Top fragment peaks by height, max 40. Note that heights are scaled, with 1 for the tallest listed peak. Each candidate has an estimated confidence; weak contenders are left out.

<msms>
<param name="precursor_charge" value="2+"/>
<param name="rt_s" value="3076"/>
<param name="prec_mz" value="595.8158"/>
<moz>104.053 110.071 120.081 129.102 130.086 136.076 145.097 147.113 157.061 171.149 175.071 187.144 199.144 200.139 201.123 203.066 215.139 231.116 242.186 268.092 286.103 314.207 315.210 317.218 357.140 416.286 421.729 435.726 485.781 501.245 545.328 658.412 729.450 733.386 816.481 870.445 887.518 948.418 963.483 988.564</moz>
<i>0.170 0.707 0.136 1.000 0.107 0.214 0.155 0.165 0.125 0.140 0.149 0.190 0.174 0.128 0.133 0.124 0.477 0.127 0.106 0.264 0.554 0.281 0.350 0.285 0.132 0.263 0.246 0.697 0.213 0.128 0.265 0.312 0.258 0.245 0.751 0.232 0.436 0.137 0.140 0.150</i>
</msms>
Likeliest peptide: DSTASAIEVGLK
Match confidence: secure, 99%
Mods: none | Monoisotopic mass: 1189.6190 Da | Share of listed intensity explained: 49%
Assigned peaks:
  129.102 y1-H2O
  816.481 y8
  286.103 b3-H2O
  887.518 y9
  658.412 y6
  317.218 y3
  545.328 y5
  416.286 y4
  729.450 y7
  485.781 y10-H2O 2+
  147.113 y1
  988.564 y10
  175.071 a2
  357.140 b4-H2O
  203.066 b2
  130.086 y1-NH3
  242.186 y2-H2O

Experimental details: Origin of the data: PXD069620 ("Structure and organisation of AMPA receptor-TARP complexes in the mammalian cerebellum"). Sampled organism(s): Sus scrofa domesticus. Native AMPA receptor complexes were purified from pig cerebellar synaptosomes with a GluA4-selective nanobody and analysed by label-free semi-quantitative proteomics to define core subunit and auxiliary subunit (TARP) composition. Triplicate purifications compared digitonin solubilisation, solubilisation with LMNG, and digitonin solubilisation after immunodepletion of GluA2. Experimental condition: material: cerebellar synaptosome AMPA receptor complexes; treatment: GluA4 nanobody (Nb74) pull-down. Digested with trypsin. The spectra come from Q Exactive Plus, and fragmentation was by HCD.